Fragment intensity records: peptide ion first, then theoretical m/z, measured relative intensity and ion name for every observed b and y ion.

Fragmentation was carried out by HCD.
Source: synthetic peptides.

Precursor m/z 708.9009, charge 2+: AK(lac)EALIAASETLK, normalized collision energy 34
147.113 16 y(1)
260.197 12 y(2)
272.160 80 b(2)
361.245 22 y(3)
385.226 3 b(7)^2+
401.203 59 b(3)
472.240 26 b(4)
490.287 7 y(4)
577.319 21 y(5)
585.324 13 b(5)
648.356 25 y(6)
673.382 2 y(12)^2+
719.393 68 y(7)
832.477 100 y(8)
945.562 40 y(9)
1016.599 46 y(10)
1145.641 70 y(11)

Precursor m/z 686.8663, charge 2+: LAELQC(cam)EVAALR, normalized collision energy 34
175.119 18 y(1)
185.128 58 b(2)
288.203 9 y(2)
314.171 55 b(3)
359.240 14 y(3)
409.713 2 y(7)^2+
427.255 7 b(4)
430.277 31 y(4)
473.742 3 y(8)^2+
529.346 24 y(5)
530.284 2 y(9)^2+
555.314 2 b(5)
658.388 27 y(6)
715.344 1 b(6)
818.419 100 y(7)
844.387 1 b(7)
946.477 78 y(8)
1059.562 49 y(9)
1188.604 29 y(10)
1259.641 12 y(11)

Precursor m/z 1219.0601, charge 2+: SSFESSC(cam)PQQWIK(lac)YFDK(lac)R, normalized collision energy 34
175.119 30 y(1)
375.235 100 y(2)
451.182 10 b(4)
490.262 14 y(3)
637.330 21 y(4)
800.394 35 y(5)
1000.510 45 y(6)
1113.594 13 y(7)
1299.673 25 y(8)
1652.843 43 y(11)

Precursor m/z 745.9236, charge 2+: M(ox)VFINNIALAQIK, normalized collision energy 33
147.113 34 y(1)
247.111 90 b(2)
260.197 15 y(2)
388.255 15 y(3)
394.180 100 b(3)
459.293 42 y(4)
507.264 7 b(4)
572.377 24 y(5)
621.307 4 b(5)
643.414 56 y(6)
672.406 4 y(12)^2+
756.498 17 y(7)
870.541 19 y(8)
919.471 8 b(8)
984.584 68 y(9)
1097.668 44 y(10)
1244.736 60 y(11)

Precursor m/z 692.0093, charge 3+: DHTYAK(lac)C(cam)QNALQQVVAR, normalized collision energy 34
175.119 42 y(1)
246.156 24 y(2)
253.093 42 b(2)
345.224 26 y(3)
354.141 19 b(3)
394.682 10 b(6)^2+
444.293 28 y(4)
517.204 14 b(4)
572.352 55 y(5)
588.241 34 b(5)
700.410 100 y(6)
788.357 55 b(6)
813.494 85 y(7)
884.531 38 y(8)
998.574 35 y(9)
1126.633 9 y(10)

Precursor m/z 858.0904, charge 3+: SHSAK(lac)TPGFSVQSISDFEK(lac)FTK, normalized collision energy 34
147.113 48 y(1)
225.098 42 b(2)
248.160 18 y(2)
312.130 19 b(3)
383.167 11 b(4)
391.196 21 b(7)^2+
395.229 28 y(3)
583.283 47 b(5)
595.345 28 y(4)
684.331 60 b(6)
838.405 12 b(8)
871.456 25 y(6)
986.483 23 y(7)
1072.506 21 b(10)
1073.515 100 y(8)
1171.574 12 b(11)
1186.599 21 y(9)
1273.631 39 y(10)
1401.690 13 y(11)

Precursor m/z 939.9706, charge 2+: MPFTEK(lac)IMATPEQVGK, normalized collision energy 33
147.113 23 y(1)
204.134 37 y(2)
229.101 17 b(2)
303.203 29 y(3)
376.169 38 b(3)
431.261 18 y(4)
477.217 14 b(4)
560.304 6 y(5)
606.259 14 b(5)
657.357 100 y(6)
758.404 29 y(7)
806.375 24 b(6)
829.441 34 y(8)
919.459 25 b(7)
960.482 57 y(9)
1050.500 7 b(8)
1073.566 42 y(10)
1121.537 19 b(9)
1222.585 5 b(10)
1273.682 19 y(11)
1402.725 10 y(12)
1503.772 14 y(13)
1650.841 6 y(14)

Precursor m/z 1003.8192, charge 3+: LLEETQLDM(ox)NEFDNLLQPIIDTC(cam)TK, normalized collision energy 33
147.113 74 y(1)
227.175 96 b(2)
248.160 100 y(2)
356.218 38 b(3)
485.261 27 b(4)
586.308 30 b(5)
714.367 73 b(6)
827.451 68 b(7)
1089.513 26 b(9)
1332.599 68 b(11)

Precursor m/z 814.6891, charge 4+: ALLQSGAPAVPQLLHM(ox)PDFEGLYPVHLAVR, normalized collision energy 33
175.119 16 y(1)
185.128 48 b(2)
274.187 2 y(2)
298.187 7 y(5)^2+
298.213 13 b(3)
345.224 6 y(3)
347.722 2 y(6)^2+
396.248 21 y(7)^2+
426.271 4 b(4)
458.309 9 y(4)
477.780 11 y(8)^2+
513.303 9 b(5)
562.832 3 y(10)^2+
595.367 17 y(5)
641.362 4 b(7)
694.436 7 y(6)
783.412 9 y(20)^3+
791.489 100 y(7)
816.435 2 y(21)^3+
872.465 4 y(23)^3+
880.445 3 y(15)^2+
948.975 9 y(16)^2+
954.552 30 y(8)
1005.517 2 y(17)^2+
1062.059 2 y(18)^2+
1067.636 5 y(9)
1124.657 22 y(10)
1126.088 2 y(19)^2+
1174.615 59 y(20)^2+
1224.149 2 y(21)^2+
1253.700 7 y(11)
1259.667 2 y(22)^2+
1308.194 8 y(23)^2+
1400.769 8 y(12)
1515.795 2 y(13)
1612.848 29 y(14)
1759.884 3 y(15)

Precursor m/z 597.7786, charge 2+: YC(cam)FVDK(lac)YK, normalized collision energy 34
147.113 27 y(1)
310.176 26 y(2)
510.292 35 y(3)
625.319 46 y(4)
724.388 48 y(5)
871.456 100 y(6)

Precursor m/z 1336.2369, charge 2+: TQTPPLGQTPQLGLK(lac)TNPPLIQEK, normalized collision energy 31
147.113 2 y(1)
230.114 11 b(2)
276.155 2 y(2)
331.161 9 b(3)
404.214 14 y(3)
428.214 1 b(4)
517.298 11 y(4)
630.382 5 y(5)
638.351 8 b(6)
695.372 25 b(7)
727.435 4 y(6)
816.951 2 b(15)^2+
823.431 15 b(8)
824.488 100 y(7)
874.501 5 y(15)^2+
924.479 35 b(9)
924.497 35 b(17)^2+
938.531 9 y(8)
1021.531 1 b(10)
1021.549 1 b(19)^2+
1039.578 13 y(9)
1149.590 1 b(11)
1171.160 90 y(21)^2+
1221.684 11 y(22)^2+
1239.694 12 y(10)
1262.674 4 b(12)
1319.695 4 b(13)
1352.778 3 y(11)
1409.800 12 y(12)
1432.779 2 b(14)
1522.884 3 y(13)
1632.896 2 b(15)
1733.943 2 b(16)
1747.995 21 y(15)
1847.986 3 b(17)
1849.043 12 y(16)